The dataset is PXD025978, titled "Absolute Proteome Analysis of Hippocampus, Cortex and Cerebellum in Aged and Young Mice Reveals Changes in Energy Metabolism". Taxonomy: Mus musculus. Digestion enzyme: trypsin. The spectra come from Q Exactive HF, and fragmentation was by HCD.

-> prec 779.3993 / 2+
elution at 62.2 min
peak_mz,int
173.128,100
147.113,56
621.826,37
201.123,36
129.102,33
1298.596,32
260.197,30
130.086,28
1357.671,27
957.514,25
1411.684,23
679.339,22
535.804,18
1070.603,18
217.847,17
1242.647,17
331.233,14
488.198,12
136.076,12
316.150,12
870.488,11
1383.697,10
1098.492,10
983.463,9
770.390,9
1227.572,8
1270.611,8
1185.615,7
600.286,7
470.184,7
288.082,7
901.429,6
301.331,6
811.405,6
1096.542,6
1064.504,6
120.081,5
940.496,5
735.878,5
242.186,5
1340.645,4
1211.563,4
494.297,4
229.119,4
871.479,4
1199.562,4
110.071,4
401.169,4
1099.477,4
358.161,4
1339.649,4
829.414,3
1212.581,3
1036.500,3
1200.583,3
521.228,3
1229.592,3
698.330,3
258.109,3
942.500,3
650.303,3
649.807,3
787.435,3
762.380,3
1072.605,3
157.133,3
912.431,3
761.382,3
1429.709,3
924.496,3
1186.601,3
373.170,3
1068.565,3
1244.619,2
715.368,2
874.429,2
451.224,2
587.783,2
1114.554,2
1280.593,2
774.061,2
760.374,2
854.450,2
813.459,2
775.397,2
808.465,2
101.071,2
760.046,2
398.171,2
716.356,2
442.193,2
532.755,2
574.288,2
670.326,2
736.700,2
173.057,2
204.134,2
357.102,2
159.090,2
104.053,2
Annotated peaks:
129.102,y1-H2O+
130.086,y1-NH3+
136.076,imm(Y)
147.113,y1+
173.057,internal DG
173.128,a2+
201.123,b2+
229.119,internal LD
242.186,y2-H2O+
260.197,y2+
288.082,internal DGD
316.150,b3+
331.233,y3+
373.170,b4+
398.171,internal YYA
401.169,internal LDGD
451.224,b9++
470.184,b5-H2O+
488.198,b5+
494.297,y4+
532.755,b10++
535.804,y9++
621.826,y11++
649.807,b12++
650.303,b12++ isotope
670.326,y12-H2O++
679.339,y12++
735.878,y13++
770.390,precursor-H2O++
813.459,y6+
870.488,y7+
901.429,b9+
940.496,y8-NH3+
957.514,y8+
1036.500,a10+
1064.504,b10+
1070.603,y9+
1185.615,y10+
1199.562,a11+
1227.572,b11+
1242.647,y11+
1270.611,a12+
1280.593,b12-H2O+
1298.596,b12+
1339.649,y12-H2O+
1340.645,y12-NH3+
1357.671,y12+
1383.697,a13+
1411.684,b13+
ID: SLDGDLSGRYYALK (0.99)
Elemental formula: C69H108N18O23
Calculated monoisotopic mass: 1556.7835 Da
Species: Mus musculus
Order not fixed by the main ion series: none